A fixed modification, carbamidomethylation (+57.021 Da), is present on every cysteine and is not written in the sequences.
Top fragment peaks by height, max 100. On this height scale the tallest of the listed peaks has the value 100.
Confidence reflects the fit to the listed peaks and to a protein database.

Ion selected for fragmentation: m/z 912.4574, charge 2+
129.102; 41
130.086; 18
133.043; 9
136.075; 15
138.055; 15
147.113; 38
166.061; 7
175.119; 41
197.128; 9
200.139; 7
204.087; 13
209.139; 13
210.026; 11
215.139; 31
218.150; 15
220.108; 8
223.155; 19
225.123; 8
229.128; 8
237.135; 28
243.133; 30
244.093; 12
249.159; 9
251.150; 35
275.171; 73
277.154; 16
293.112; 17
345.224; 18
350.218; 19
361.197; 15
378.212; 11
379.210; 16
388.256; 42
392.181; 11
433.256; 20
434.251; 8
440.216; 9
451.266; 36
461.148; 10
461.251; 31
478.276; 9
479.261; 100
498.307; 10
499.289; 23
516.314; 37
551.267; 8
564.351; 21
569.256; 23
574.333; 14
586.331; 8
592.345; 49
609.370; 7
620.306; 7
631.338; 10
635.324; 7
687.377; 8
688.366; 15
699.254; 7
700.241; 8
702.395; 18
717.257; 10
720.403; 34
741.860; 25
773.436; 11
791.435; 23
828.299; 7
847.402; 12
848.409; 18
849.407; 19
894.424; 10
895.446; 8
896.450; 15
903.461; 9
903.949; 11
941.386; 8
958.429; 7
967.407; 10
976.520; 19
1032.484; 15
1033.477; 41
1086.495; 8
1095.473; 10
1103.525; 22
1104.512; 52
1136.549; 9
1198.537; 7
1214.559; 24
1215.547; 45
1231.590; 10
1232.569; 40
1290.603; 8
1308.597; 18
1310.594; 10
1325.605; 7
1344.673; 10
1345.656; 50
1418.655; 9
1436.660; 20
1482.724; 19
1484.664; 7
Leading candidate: EIVHLQAGQCGN(deam)QIGAK (50%); EIVHIQAGQCGN(deam)QIGAK (50%)
Leucine and isoleucine cannot be told apart here.
Measured neutral mass: 1822.900 Da
Peak identities under the best match: y1-H2O = 129.102 | y1-NH3 = 130.086 | immonium C(cam) = 133.043 | y1 = 147.113 | y2-H2O = 200.139 | internal-VH-CO = 209.139 | a2 = 215.139 | y2 = 218.150 | internal-HL-CO = 223.155 | b2-H2O = 225.123 | internal-VH = 237.135 | b2 = 243.133 | internal-N(deam)Q = 244.093 | internal-HL = 251.150 | y3 = 275.171 | internal-IVH = 350.218 | internal-HLQ = 379.210 | y4 = 388.256 | a4 = 451.266 | internal-QCGN(deam) = 461.148 | b4-H2O = 461.251 | internal-VHLQ = 478.276 | b4 = 479.261 | y5-NH3 = 499.289 | y5 = 516.314 | a5 = 564.351 | b5-H2O = 574.333 | b5 = 592.345 | y6 = 631.338 | y7 = 688.366 | b6-H2O = 702.395 | b6 = 720.403 | y14^2+ = 741.860 | b7-H2O = 773.436 | b7 = 791.435 | precursor-NH3^2+ = 903.949 | b9 = 976.520 | y10 = 1033.477 | y11 = 1104.512 | b10 = 1136.549 | y12-NH3 = 1215.547 | y12 = 1232.569 | b12 = 1308.597 | y13 = 1345.656 | b13-H2O = 1418.655 | b13 = 1436.660 | y14 = 1482.724

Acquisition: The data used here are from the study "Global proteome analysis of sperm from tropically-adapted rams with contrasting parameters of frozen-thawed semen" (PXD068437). The specimen is from Ovis aries. Label-free shotgun proteomics of sperm from tropically adapted hair rams classified as high or low semen freezability based on the loss of post-thaw motility. Each ram contributed two pooled sperm samples, from odd- and even-numbered collection days, each run in technical duplicate. The aim was to find proteins linked to sperm cryotolerance. The protease here was trypsin. Note that the instrument was Q Exactive Plus.